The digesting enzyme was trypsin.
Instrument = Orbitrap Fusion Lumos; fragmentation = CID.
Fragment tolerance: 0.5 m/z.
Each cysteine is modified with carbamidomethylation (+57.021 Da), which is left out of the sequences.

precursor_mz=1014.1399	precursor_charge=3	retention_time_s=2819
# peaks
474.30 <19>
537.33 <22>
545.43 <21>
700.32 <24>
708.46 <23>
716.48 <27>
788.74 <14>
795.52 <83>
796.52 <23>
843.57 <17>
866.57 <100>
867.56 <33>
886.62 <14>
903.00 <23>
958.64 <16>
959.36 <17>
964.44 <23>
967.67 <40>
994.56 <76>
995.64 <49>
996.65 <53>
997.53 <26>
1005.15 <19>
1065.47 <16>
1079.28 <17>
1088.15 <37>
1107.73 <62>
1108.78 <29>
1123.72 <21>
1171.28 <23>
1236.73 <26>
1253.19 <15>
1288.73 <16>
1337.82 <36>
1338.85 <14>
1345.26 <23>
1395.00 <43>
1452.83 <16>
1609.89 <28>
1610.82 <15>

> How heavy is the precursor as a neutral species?
3039.398 Da [(m/z − 1.00728) × 3].

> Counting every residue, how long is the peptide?
Length: 27 residues.

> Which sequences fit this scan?
HDVNAYTYTHNDGSQTELQASYASVLR 99%

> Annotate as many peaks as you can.
* 474.30 = y4
* 545.43 = y5
* 708.46 = y6
* 795.52 = y7
* 866.57 = y8
* 994.56 = y9
* 1107.73 = y10
* 1236.73 = y11
* 1337.82 = y12
* 1609.89 = y15
* 1171.28 = y21^2
* 1345.26 = y24^2
* 1395.00 = y25^2
* 537.33 = b5
* 700.32 = b6
* 964.44 = b8
* 1065.47 = b9
* 716.48 = b12^2
* 788.74 = b14^2
* 903.00 = b16^2
* 967.67 = b17^2
* 1088.15 = b19^2
* 1123.72 = b20^2
* 843.57 = b15-H2O^2
* 958.64 = b17-H2O^2
* 1079.28 = b19-H2O^2
* 796.52 = y7+i
* 867.56 = y8+i
* 995.64 = y9+i
* 1108.78 = y10+i
* 1338.85 = y12+i
* 1610.82 = y15+i

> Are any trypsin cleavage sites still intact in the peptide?
No, none.